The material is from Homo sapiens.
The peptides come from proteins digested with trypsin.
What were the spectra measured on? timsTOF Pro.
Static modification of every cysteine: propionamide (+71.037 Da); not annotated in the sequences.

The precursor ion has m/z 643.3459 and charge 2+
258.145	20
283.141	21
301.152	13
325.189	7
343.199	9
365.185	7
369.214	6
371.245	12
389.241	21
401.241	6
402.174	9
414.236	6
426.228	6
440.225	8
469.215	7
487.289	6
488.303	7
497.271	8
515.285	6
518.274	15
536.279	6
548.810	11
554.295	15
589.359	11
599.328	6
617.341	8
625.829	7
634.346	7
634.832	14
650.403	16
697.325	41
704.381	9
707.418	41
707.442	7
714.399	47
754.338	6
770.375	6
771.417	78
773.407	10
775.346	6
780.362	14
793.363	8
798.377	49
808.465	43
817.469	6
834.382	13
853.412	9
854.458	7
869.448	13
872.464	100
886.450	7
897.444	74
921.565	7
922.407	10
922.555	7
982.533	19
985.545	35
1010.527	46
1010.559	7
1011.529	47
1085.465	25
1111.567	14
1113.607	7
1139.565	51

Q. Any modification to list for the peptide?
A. Yes, it has oxidation on M9.

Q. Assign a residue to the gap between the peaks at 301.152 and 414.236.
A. The gap comes to 113.084. The residue that fits is leucine or isoleucine (L/I), residue mass 113.084.

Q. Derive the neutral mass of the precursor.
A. First m/z − 1.00728, then × 2: 1284.677 Da.

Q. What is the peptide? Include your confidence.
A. ATQLTGPVM[Oxidation]PVR (prob. 0.90)

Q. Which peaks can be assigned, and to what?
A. [(283.141, "b3-H2O+"), (301.152, "b3+"), (325.189, "internal-TQL-H2O"), (343.199, "internal-TQL"), (369.214, "internal-LTGP"), (371.245, "y3+"), (414.236, "b4+"), (487.289, "a5+"), (497.271, "b5-H2O+"), (515.285, "b5+"), (518.274, "y4+"), (554.295, "b6-H2O+"), (599.328, "y11-NH3++"), (617.341, "y5+"), (634.346, "precursor-H2O++"), (634.832, "precursor-NH3++"), (707.418, "y7-CH4SO+"), (714.399, "y6+"), (771.417, "y7+"), (808.465, "y8-CH4SO+"), (854.458, "y8-H2O+"), (872.464, "y8+"), (897.444, "b9-H2O+"), (985.545, "y9+"), (1111.567, "b11+"), (1113.607, "y10+")]

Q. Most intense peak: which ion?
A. Peak at m/z 872.464, assigned y8+: the last 8 residues (TGPVMPVR), charge 1+.

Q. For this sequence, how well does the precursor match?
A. The calculated m/z comes out at 643.3503, for an error of -6.8 ppm.

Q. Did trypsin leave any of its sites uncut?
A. No, none.

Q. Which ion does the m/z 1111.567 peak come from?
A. m/z 1111.567 is due to b11+, that is, the first 11 residues (ATQLTGPVMPV), charge 1+.